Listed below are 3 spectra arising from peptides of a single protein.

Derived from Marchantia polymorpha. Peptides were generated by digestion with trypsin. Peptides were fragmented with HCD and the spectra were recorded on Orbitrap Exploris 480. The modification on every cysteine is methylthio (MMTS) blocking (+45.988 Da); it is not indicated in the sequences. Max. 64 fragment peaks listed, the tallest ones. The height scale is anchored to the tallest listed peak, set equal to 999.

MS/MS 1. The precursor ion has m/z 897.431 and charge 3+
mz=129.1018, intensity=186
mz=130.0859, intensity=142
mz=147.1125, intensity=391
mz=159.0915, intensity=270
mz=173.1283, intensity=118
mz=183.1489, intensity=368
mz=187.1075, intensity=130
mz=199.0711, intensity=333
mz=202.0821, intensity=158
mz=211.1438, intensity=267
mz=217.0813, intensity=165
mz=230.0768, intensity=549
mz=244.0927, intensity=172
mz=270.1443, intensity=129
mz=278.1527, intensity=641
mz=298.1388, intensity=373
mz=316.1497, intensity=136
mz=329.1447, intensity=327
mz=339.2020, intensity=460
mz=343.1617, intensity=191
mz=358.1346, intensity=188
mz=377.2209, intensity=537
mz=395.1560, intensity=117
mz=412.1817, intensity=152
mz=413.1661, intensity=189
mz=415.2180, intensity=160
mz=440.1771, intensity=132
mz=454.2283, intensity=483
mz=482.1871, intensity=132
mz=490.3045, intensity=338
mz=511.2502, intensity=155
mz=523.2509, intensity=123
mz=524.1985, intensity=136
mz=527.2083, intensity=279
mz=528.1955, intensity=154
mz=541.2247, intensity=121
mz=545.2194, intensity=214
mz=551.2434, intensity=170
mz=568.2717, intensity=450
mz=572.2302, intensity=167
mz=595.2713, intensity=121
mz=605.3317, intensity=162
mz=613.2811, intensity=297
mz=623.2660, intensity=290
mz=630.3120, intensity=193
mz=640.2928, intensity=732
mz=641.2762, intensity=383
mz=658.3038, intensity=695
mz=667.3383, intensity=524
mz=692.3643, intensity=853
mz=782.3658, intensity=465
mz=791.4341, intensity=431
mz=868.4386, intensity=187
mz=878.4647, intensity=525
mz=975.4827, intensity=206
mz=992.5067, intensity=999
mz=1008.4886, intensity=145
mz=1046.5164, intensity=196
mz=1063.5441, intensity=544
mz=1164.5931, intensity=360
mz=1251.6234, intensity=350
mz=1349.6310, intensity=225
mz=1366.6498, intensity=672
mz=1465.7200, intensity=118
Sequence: ESVDNLPIQDNVDSTANSVSDIVMK
Assignment confidence: almost certain
Fragment ions:
mz=129.1018, intensity=186, ann=y1-H2O
mz=130.0859, intensity=142, ann=y1-NH3
mz=147.1125, intensity=391, ann=y1
mz=159.0915, intensity=270, ann=?
mz=173.1283, intensity=118, ann=?
mz=183.1489, intensity=368, ann=int. LP-CO
mz=187.1075, intensity=130, ann=int. SV
mz=199.0711, intensity=333, ann=b2-H2O
mz=202.0821, intensity=158, ann=int. NS
mz=211.1438, intensity=267, ann=int. LP
mz=217.0813, intensity=165, ann=b2
mz=230.0768, intensity=549, ann=int. DN
mz=244.0927, intensity=172, ann=int. QD
mz=270.1443, intensity=129, ann=?
mz=278.1527, intensity=641, ann=y2
mz=298.1388, intensity=373, ann=b3-H2O
mz=316.1497, intensity=136, ann=b3
mz=329.1447, intensity=327, ann=int. VDN
mz=339.2020, intensity=460, ann=int. PIQ
mz=343.1617, intensity=191, ann=int. DNL
mz=358.1346, intensity=188, ann=int. QDN
mz=377.2209, intensity=537, ann=y3
mz=395.1560, intensity=117, ann=?
mz=412.1817, intensity=152, ann=?
mz=413.1661, intensity=189, ann=b4-H2O
mz=415.2180, intensity=160, ann=int. VSDI
mz=440.1771, intensity=132, ann=?
mz=454.2283, intensity=483, ann=int. PIQD
mz=482.1871, intensity=132, ann=?
mz=490.3045, intensity=338, ann=y4
mz=511.2502, intensity=155, ann=?
mz=523.2509, intensity=123, ann=?
mz=524.1985, intensity=136, ann=?
mz=527.2083, intensity=279, ann=b5-H2O
mz=528.1955, intensity=154, ann=b5-NH3
mz=541.2247, intensity=121, ann=?
mz=545.2194, intensity=214, ann=b5
mz=551.2434, intensity=170, ann=?
mz=568.2717, intensity=450, ann=int. PIQDN
mz=572.2302, intensity=167, ann=?
mz=595.2713, intensity=121, ann=?
mz=605.3317, intensity=162, ann=y5
mz=613.2811, intensity=297, ann=?
mz=623.2660, intensity=290, ann=?
mz=630.3120, intensity=193, ann=a6
mz=640.2928, intensity=732, ann=b6-H2O
mz=641.2762, intensity=383, ann=b6-NH3
mz=658.3038, intensity=695, ann=b6
mz=667.3383, intensity=524, ann=int. PIQDNV
mz=692.3643, intensity=853, ann=y6
mz=782.3658, intensity=465, ann=?
mz=791.4341, intensity=431, ann=y7
mz=868.4386, intensity=187, ann=b8
mz=878.4647, intensity=525, ann=y8
mz=975.4827, intensity=206, ann=y9-NH3
mz=992.5067, intensity=999, ann=y9
mz=1008.4886, intensity=145, ann=y19-NH3++
mz=1046.5164, intensity=196, ann=y10-NH3
mz=1063.5441, intensity=544, ann=y10
mz=1164.5931, intensity=360, ann=y11
mz=1251.6234, intensity=350, ann=y12
mz=1349.6310, intensity=225, ann=y13-NH3
mz=1366.6498, intensity=672, ann=y13
mz=1465.7200, intensity=118, ann=y14

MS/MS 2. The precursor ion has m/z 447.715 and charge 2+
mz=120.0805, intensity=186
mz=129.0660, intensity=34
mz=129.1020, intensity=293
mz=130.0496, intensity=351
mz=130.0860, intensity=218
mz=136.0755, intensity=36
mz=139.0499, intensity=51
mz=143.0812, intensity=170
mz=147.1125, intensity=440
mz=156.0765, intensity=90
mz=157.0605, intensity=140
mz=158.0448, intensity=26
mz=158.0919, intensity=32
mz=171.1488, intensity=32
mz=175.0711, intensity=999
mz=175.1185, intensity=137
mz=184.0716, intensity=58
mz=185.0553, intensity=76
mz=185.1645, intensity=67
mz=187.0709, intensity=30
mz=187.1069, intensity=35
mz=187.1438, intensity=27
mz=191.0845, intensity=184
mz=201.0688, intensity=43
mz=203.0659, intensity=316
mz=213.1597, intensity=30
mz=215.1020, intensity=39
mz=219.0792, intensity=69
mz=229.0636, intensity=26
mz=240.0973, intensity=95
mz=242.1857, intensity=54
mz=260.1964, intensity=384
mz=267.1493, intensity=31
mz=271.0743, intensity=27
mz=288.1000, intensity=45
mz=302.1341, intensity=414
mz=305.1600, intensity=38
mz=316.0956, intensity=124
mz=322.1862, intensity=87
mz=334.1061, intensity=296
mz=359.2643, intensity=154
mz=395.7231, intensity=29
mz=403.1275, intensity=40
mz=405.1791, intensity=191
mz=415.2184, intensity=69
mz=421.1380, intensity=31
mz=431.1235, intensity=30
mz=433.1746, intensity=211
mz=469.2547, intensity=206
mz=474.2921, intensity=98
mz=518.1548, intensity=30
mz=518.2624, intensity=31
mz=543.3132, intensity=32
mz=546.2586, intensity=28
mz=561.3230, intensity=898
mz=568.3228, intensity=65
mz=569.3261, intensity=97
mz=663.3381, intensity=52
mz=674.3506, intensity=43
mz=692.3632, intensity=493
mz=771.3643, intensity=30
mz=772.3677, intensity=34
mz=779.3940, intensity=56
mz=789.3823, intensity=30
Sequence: DSMSDVIK
Assignment confidence: almost certain
Fragment ions:
mz=120.0805, intensity=186, ann=?
mz=129.0660, intensity=34, ann=?
mz=129.1020, intensity=293, ann=y1-H2O
mz=130.0496, intensity=351, ann=?
mz=130.0860, intensity=218, ann=y1-NH3
mz=136.0755, intensity=36, ann=?
mz=139.0499, intensity=51, ann=?
mz=143.0812, intensity=170, ann=?
mz=147.1125, intensity=440, ann=y1
mz=156.0765, intensity=90, ann=?
mz=157.0605, intensity=140, ann=?
mz=158.0448, intensity=26, ann=?
mz=158.0919, intensity=32, ann=?
mz=171.1488, intensity=32, ann=?
mz=175.0711, intensity=999, ann=a2
mz=175.1185, intensity=137, ann=?
mz=184.0716, intensity=58, ann=?
mz=185.0553, intensity=76, ann=b2-H2O
mz=185.1645, intensity=67, ann=int. VI-CO
mz=187.0709, intensity=30, ann=?
mz=187.1069, intensity=35, ann=int. DV-CO
mz=187.1438, intensity=27, ann=?
mz=191.0845, intensity=184, ann=int. SM-CO
mz=201.0688, intensity=43, ann=int. SM-H2O
mz=203.0659, intensity=316, ann=b2
mz=213.1597, intensity=30, ann=int. VI
mz=215.1020, intensity=39, ann=int. DV
mz=219.0792, intensity=69, ann=int. SM
mz=229.0636, intensity=26, ann=?
mz=240.0973, intensity=95, ann=?
mz=242.1857, intensity=54, ann=y2-H2O
mz=260.1964, intensity=384, ann=y2
mz=267.1493, intensity=31, ann=?
mz=271.0743, intensity=27, ann=?
mz=288.1000, intensity=45, ann=?
mz=302.1341, intensity=414, ann=int. SDV
mz=305.1600, intensity=38, ann=?
mz=316.0956, intensity=124, ann=b3-H2O
mz=322.1862, intensity=87, ann=?
mz=334.1061, intensity=296, ann=b3
mz=359.2643, intensity=154, ann=y3
mz=395.7231, intensity=29, ann=?
mz=403.1275, intensity=40, ann=b4-H2O
mz=405.1791, intensity=191, ann=?
mz=415.2184, intensity=69, ann=int. SDVI
mz=421.1380, intensity=31, ann=b4
mz=431.1235, intensity=30, ann=?
mz=433.1746, intensity=211, ann=int. MSDV
mz=469.2547, intensity=206, ann=?
mz=474.2921, intensity=98, ann=y4
mz=518.1548, intensity=30, ann=b5-H2O
mz=518.2624, intensity=31, ann=?
mz=543.3132, intensity=32, ann=y5-H2O
mz=546.2586, intensity=28, ann=?
mz=561.3230, intensity=898, ann=y5
mz=568.3228, intensity=65, ann=?
mz=569.3261, intensity=97, ann=?
mz=663.3381, intensity=52, ann=?
mz=674.3506, intensity=43, ann=y6-H2O
mz=692.3632, intensity=493, ann=y6
mz=771.3643, intensity=30, ann=?
mz=772.3677, intensity=34, ann=?
mz=779.3940, intensity=56, ann=y7
mz=789.3823, intensity=30, ann=?

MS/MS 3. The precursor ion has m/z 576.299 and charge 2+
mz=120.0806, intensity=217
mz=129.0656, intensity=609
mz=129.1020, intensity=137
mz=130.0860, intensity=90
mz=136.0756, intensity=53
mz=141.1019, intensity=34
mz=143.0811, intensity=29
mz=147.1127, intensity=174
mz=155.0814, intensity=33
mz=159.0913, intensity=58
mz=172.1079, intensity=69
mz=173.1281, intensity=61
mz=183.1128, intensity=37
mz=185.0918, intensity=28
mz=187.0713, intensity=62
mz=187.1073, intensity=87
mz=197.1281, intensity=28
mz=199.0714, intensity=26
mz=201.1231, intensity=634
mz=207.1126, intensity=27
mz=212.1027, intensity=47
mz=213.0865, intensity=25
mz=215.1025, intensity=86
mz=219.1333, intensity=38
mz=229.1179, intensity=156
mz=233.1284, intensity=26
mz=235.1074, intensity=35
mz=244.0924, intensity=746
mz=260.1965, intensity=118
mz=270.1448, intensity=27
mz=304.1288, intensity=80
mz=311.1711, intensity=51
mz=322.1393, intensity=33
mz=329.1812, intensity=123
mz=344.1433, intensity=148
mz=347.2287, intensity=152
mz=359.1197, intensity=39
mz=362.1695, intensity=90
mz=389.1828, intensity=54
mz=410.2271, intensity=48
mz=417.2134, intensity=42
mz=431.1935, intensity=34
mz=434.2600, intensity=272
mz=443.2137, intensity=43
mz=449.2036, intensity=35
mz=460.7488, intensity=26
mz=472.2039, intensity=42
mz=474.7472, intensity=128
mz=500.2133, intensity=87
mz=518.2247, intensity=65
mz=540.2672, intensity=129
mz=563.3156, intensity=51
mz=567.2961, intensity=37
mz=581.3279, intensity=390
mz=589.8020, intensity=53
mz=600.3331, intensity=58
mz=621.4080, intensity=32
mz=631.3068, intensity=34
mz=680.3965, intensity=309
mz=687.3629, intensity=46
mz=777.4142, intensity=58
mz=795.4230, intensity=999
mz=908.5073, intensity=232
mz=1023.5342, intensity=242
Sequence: GADIDVFSSLK
Assignment confidence: almost certain
Fragment ions:
mz=120.0806, intensity=217, ann=Imm-F
mz=129.0656, intensity=609, ann=b2
mz=129.1020, intensity=137, ann=y1-H2O
mz=130.0860, intensity=90, ann=y1-NH3
mz=136.0756, intensity=53, ann=?
mz=141.1019, intensity=34, ann=?
mz=143.0811, intensity=29, ann=?
mz=147.1127, intensity=174, ann=y1
mz=155.0814, intensity=33, ann=?
mz=159.0913, intensity=58, ann=?
mz=172.1079, intensity=69, ann=?
mz=173.1281, intensity=61, ann=int. SL-CO
mz=183.1128, intensity=37, ann=int. SL-H2O
mz=185.0918, intensity=28, ann=?
mz=187.0713, intensity=62, ann=int. AD
mz=187.1073, intensity=87, ann=int. DV-CO
mz=197.1281, intensity=28, ann=?
mz=199.0714, intensity=26, ann=?
mz=201.1231, intensity=634, ann=int. SL
mz=207.1126, intensity=27, ann=int. FS-CO
mz=212.1027, intensity=47, ann=?
mz=213.0865, intensity=25, ann=?
mz=215.1025, intensity=86, ann=int. DV
mz=219.1333, intensity=38, ann=?
mz=229.1179, intensity=156, ann=int. DI
mz=233.1284, intensity=26, ann=?
mz=235.1074, intensity=35, ann=int. FS
mz=244.0924, intensity=746, ann=b3
mz=260.1965, intensity=118, ann=y2
mz=270.1448, intensity=27, ann=?
mz=304.1288, intensity=80, ann=int. FSS-H2O
mz=311.1711, intensity=51, ann=?
mz=322.1393, intensity=33, ann=int. FSS
mz=329.1812, intensity=123, ann=?
mz=344.1433, intensity=148, ann=int. DID
mz=347.2287, intensity=152, ann=y3
mz=359.1197, intensity=39, ann=?
mz=362.1695, intensity=90, ann=int. DVF
mz=389.1828, intensity=54, ann=?
mz=410.2271, intensity=48, ann=?
mz=417.2134, intensity=42, ann=?
mz=431.1935, intensity=34, ann=?
mz=434.2600, intensity=272, ann=y4
mz=443.2137, intensity=43, ann=int. DIDV
mz=449.2036, intensity=35, ann=int. DVFS
mz=460.7488, intensity=26, ann=?
mz=472.2039, intensity=42, ann=b5
mz=474.7472, intensity=128, ann=?
mz=500.2133, intensity=87, ann=?
mz=518.2247, intensity=65, ann=?
mz=540.2672, intensity=129, ann=?
mz=563.3156, intensity=51, ann=y5-H2O
mz=567.2961, intensity=37, ann=precursor-H2O++
mz=581.3279, intensity=390, ann=y5
mz=589.8020, intensity=53, ann=?
mz=600.3331, intensity=58, ann=?
mz=621.4080, intensity=32, ann=?
mz=631.3068, intensity=34, ann=?
mz=680.3965, intensity=309, ann=y6
mz=687.3629, intensity=46, ann=?
mz=777.4142, intensity=58, ann=y7-H2O
mz=795.4230, intensity=999, ann=y7
mz=908.5073, intensity=232, ann=y8
mz=1023.5342, intensity=242, ann=y9

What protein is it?
Rhodanese domain-containing protein (AXG93_4295s1340, A0A176WAV0).

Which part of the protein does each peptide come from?
ESVDNLPIQDNVDSTANSVSDIVMK (421-445), DSMSDVIK (462-469), GADIDVFSSLK (530-540).

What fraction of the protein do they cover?
In residues: 44 of 1037, or 4%.